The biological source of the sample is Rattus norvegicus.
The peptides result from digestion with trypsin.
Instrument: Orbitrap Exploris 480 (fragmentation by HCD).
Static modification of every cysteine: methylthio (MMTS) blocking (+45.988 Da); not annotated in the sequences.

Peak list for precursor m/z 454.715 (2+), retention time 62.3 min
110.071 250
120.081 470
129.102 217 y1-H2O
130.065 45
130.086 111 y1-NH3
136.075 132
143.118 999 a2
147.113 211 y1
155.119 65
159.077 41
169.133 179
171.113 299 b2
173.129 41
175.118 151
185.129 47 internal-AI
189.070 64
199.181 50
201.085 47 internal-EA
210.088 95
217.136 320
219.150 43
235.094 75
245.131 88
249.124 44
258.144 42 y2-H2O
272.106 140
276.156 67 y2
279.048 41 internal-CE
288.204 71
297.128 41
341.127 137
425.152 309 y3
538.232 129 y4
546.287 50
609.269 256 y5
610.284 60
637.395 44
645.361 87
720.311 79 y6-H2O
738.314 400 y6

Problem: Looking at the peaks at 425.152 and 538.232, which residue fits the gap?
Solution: Observed difference: 113.080. Matching residue: leucine or isoleucine (L/I). Residue mass: 113.084.

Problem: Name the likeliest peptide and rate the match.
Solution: GLEAICEK - 0.99

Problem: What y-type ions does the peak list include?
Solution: y1, y2, y3, y4, y5 and y6.